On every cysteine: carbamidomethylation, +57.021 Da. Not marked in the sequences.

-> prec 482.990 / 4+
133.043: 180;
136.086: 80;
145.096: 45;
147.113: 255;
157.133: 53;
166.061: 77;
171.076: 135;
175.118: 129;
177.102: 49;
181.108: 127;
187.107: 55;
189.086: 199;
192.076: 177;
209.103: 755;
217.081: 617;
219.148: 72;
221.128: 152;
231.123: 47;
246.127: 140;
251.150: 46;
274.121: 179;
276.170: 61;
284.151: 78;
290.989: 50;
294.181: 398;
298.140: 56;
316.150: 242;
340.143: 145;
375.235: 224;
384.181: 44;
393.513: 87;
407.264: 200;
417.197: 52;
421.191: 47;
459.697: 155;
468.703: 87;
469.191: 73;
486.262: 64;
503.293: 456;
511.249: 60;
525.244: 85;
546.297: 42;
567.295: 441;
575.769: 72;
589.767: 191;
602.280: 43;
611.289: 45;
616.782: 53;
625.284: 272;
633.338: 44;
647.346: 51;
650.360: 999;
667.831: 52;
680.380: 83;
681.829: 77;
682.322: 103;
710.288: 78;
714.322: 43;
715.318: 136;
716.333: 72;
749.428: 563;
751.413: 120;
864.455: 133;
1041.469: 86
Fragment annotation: {"immonium C(cam)": 133.043, "y1": 147.113, "a2": 181.108, "b2": 209.103, "y2-H2O": 276.170, "y4 2+": 284.151, "y2": 294.181, "b3": 340.143, "b10 3+": 393.513, "y3": 407.264, "internal CLF": 421.191, "b8-H2O 2+": 459.697, "b8 2+": 468.703, "b9 2+": 525.244, "y4": 567.295, "b10 2+": 589.767, "b11 2+": 625.284, "y5": 680.380, "b12 2+": 681.829, "b12 2+ isotope": 682.322, "y6": 751.413}
Rank 1: AHMESDKHLEALCLFK (0.99)
Modifications: only the fixed ones; Calculated monoisotopic mass: 1927.9284 Da; Explained intensity: 39%; Taxon: Homo sapiens; Neutral mass: 1927.931 Da

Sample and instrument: The specimen is from Homo sapiens. The data come from Q Exactive.